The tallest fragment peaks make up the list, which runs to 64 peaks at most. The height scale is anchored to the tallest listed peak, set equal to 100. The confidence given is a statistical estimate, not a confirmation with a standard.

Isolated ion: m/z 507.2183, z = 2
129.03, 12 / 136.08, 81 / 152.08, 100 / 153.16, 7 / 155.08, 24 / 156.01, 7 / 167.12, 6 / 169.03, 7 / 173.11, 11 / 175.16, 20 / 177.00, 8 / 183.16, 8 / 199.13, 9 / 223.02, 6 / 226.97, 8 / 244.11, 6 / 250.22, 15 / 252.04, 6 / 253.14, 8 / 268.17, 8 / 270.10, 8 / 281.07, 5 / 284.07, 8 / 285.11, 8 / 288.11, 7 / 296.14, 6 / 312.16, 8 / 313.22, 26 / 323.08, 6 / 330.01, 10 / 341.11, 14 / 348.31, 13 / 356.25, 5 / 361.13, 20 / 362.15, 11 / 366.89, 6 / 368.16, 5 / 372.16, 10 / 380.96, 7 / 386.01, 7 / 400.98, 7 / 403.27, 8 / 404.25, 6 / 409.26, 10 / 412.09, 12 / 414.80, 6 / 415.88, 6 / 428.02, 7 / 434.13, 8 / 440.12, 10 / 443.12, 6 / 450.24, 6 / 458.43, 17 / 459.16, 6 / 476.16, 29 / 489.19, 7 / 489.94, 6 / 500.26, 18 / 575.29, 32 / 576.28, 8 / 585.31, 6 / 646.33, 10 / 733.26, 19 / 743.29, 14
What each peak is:
175.16 y1
361.13 y3
476.16 y4
575.29 y5
288.11 y5++
646.33 y6
733.26 y7
281.07 b2
368.16 b3
459.16 y4-NH3
183.16 b2-H3PO4
270.10 b3-H3PO4
341.11 b4-H3PO4
253.14 a2
458.43 parent-H3PO4++
576.28 y5 isotope
Sequence: S(ph)LSAVDADR
Confidence: 98%
Modifications: phosphorylation on S1
Monoisotopic mass: 1012.4227 Da
Precursor error: -0.6 ppm
Matched intensity: 27%
Protein: FYVE, RhoGEF and PH domain-containing protein 6 (Fgd6, Q69ZL1)
Location: 583-591
Protein's organism: Mus musculus
Observed mass: 1012.422 Da

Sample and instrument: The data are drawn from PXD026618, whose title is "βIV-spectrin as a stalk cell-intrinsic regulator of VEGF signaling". The biological material was derived from Mus musculus. What were the spectra measured on? Orbitrap Fusion Lumos. Expect fragment mass errors of up to 0.5 m/z.